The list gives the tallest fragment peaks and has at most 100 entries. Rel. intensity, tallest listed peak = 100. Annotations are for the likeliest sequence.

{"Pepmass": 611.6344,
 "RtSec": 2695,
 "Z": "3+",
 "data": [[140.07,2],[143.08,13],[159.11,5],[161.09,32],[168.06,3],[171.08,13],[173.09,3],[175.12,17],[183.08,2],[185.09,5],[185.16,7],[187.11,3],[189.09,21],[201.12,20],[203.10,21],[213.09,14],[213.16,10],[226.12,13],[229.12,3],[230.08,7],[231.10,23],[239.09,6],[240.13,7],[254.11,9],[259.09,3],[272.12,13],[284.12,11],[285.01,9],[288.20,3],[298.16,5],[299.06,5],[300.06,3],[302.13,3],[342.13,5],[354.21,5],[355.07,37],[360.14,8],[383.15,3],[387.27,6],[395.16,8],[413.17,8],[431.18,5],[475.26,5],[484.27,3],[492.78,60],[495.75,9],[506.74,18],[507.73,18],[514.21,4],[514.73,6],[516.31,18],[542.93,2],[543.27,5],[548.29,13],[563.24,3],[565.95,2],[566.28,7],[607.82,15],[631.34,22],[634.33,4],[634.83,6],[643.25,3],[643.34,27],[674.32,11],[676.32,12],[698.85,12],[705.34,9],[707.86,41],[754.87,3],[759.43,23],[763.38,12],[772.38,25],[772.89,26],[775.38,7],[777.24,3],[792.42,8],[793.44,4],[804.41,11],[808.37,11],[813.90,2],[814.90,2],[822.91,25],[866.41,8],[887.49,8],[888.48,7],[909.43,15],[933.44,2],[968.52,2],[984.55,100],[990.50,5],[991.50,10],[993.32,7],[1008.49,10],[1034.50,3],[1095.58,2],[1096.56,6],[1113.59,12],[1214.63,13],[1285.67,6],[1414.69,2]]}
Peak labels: 175.12 = y1 | 288.20 = y2 | 387.27 = y3 | 516.31 = y4 | 631.34 = y5 | 759.43 = y6 | 887.49 = y7 | 984.55 = y8 | 492.78 = y8^2 | 1113.59 = y9 | 1214.63 = y10 | 607.82 = y10^2 | 1285.67 = y11 | 643.34 = y11^2 | 707.86 = y12^2 | 772.38 = y13^2 | 822.91 = y14^2 | 866.41 = y15^2 | 189.09 = b2 | 484.27 = y8-NH3^2 | 1095.58 = y9-H2O | 1096.56 = y9-NH3 | 548.29 = y9-H2O^2 | 634.33 = y11-H2O^2 | 634.83 = y11-NH3^2 | 698.85 = y12-H2O^2 | 763.38 = y13-H2O^2 | 813.90 = y14-H2O^2 | 171.08 = b2-H2O | 272.12 = b3-H2O | 161.09 = a2 | 173.09 = internal AT | 185.16 = internal VL-CO | 201.12 = internal EV-CO | 203.10 = internal TE-CO | 213.09 = internal TE-H2O | 213.16 = internal VL | 226.12 = internal PQ | 229.12 = internal EV | 231.10 = internal TE | 259.09 = internal EE | 284.12 = internal EAT-H2O | 302.13 = internal EAT | 342.13 = internal TEE-H2O | 354.21 = internal PQK | 360.14 = internal TEE | 431.18 = internal TEEA | 772.89 = y13^2 isotope
ID: TSTEEATEPQKDEVLR (0.99)
PTMs: none
Molecular formula: C75H125N21O32
Calculated monoisotopic mass: 1831.8800 Da
Mass error: +0.8 ppm
Backbone bonds with an ion: 15 of 15

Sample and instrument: The biological material was derived from Rattus norvegicus. Experimental condition: material: beta cell line (insulinoma cells); extract: anti-FLAG co-immunoprecipitate, on-bead tryptic digest. Cleaved with trypsin. The fragmentation method was HCD, and the measurements were made on Q Exactive.